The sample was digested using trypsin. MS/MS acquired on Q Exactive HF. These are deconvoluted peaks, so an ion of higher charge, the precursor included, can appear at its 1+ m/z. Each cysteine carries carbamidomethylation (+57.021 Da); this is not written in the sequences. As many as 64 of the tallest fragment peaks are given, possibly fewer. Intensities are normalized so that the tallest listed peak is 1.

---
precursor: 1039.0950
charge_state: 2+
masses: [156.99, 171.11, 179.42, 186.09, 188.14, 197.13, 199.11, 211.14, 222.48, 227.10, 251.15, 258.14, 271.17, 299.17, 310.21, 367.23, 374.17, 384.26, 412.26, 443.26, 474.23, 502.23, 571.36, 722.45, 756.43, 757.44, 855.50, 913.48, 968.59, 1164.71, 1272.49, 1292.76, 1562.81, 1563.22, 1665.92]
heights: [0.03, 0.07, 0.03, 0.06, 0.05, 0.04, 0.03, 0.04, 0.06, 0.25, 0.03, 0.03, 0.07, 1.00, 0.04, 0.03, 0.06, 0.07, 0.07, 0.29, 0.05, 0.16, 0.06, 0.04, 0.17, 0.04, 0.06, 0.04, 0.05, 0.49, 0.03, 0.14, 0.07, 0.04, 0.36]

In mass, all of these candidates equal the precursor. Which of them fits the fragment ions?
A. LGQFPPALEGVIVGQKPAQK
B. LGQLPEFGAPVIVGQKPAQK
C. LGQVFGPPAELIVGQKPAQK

(B)
Matching b and y ions: 7 for A, 12 for B and 7 for C.

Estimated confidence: 99%
Annotated peaks: b_3 at 299.17, y_11 at 1164.71, y_16 at 1665.92, y_4 at 443.26, internal-PE at 227.10, y_7 at 756.43, internal-PEFGA at 502.23, y_13 at 1292.76, b_2 at 171.11, a_3 at 271.17, a_4 at 384.26, b_4 at 412.26, internal-PEF at 374.17, internal-GQ at 186.09, y_5 at 571.36, y_8 at 855.50, y_9 at 968.59, internal-LP at 211.14, internal-PVI at 310.21, b_9 at 913.48, internal-PV at 197.13, y_2-NH3 at 258.14, internal-PE-CO at 199.11